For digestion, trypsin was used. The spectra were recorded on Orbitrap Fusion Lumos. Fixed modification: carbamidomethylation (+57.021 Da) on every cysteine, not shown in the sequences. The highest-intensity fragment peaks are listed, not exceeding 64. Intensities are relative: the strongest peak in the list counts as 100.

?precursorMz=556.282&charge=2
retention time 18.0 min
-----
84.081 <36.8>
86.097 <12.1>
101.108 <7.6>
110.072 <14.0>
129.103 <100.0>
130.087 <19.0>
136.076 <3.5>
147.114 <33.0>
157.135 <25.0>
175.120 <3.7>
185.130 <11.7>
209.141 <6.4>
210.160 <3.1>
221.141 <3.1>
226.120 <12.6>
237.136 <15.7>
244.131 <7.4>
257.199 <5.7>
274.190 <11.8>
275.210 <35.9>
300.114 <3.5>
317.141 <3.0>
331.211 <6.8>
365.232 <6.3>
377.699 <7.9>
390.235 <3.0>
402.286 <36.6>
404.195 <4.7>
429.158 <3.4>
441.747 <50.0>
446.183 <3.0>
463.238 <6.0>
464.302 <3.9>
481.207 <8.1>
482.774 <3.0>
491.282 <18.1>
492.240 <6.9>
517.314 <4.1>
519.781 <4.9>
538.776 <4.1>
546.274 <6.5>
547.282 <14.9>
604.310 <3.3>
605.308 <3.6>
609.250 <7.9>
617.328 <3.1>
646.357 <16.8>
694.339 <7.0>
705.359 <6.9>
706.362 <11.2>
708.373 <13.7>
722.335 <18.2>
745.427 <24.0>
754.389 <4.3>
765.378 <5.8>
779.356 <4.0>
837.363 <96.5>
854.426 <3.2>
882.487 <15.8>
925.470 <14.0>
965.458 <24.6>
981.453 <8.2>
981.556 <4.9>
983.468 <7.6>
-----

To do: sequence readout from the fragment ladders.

At charge 2+, a precursor m/z of 556.282 gives a neutral mass of 1110.549 Da.

Starting from water plus a proton (19.018), the y series reads from the C-terminus:
y1 147.114: +128.096 = K
y2 275.210: +128.096 = K
y3 390.235: +115.025 = D
From the last y ion to the intact peptide (MH+): 721.32 = a stretch of undetermined residues

The b-ion series, read from the N-terminus, with a start of 1.007 (one proton):
b2 317.141: +316.134 = tentatively C(+57.02) + R, order unknown
b3 446.183: +129.042 = E
b4 609.250: +163.067 = Y
b5 722.335: +113.085 = L/I
b6 837.363: +115.028 = D
b7 965.458: +128.095 = K
Step from the last b ion to MH+ less water: 128.09 = K

So far the sequence reads [316.134 Da]EYLDKK, with masses in place of the unread parts. Any L could be I.

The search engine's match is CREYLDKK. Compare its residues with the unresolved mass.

316.134 = C(+57.02)R (calculated 316.132)
The peptide's calculated mass is 1110.549 Da.

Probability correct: 99%
Ions assigned: 129.103 is y1-H2O+ | 837.363 is b6+ | 84.081 is K-NH3 immonium | 275.210 is y2+ | 147.114 is y1+ | 965.458 is b7+ | 130.087 is y1-NH3+ | 722.335 is b5+ | 547.282 is p-H2O++ | 86.097 is L/I immonium | 609.250 is b4+ | 101.108 is K immonium | 694.339 is a5+ | 257.199 is y2-H2O+ | 136.076 is Y immonium | 300.114 is b2-NH3+ | 429.158 is b3-NH3+ | 317.141 is b2+ | 446.183 is b3+ | 390.235 is y3+
Likely co-fragmented peptide: KVHVEDVRK (2+), giving 365.232 is b3+ | 402.286 is y3+ | 464.302 is b4+ | 517.314 is y4+ | 646.357 is y5+ | 708.373 is b6+ | 745.427 is y6+ | 882.487 is y7+ | 981.556 is y8+